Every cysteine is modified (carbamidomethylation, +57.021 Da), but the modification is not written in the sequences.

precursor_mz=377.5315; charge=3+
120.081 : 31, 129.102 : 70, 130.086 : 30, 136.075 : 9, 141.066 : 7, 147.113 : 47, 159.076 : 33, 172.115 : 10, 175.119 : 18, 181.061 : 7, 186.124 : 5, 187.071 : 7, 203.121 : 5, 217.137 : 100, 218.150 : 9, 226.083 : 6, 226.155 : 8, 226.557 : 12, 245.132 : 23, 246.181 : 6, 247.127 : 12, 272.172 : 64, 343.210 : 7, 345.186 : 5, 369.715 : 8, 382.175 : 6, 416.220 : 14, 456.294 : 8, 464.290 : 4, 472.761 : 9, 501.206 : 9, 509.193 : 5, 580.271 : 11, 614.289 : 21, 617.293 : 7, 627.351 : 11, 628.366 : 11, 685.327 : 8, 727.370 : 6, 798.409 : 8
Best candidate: DAINRDDIAK - secure
Modifications: none; Precursor error: -0.1 ppm; Organism: Fervidobacterium pennivorans
Annotation: 129.102 -> y1-H2O, 147.113 -> y1, 159.076 -> a2, 130.086 -> y1-NH3, 416.220 -> y7²⁺, 218.150 -> y2, 501.206 -> internal NRDD, 472.761 -> y8²⁺, 685.327 -> b6, 187.071 -> b2

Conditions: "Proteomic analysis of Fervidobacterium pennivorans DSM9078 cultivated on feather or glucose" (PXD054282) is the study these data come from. Sample from Fervidobacterium pennivorans DSM 9078. The sample: strain: DSM 9078; genome: CP003260. Cleaved with trypsin. Mass spectrometer: Orbitrap Exploris 480.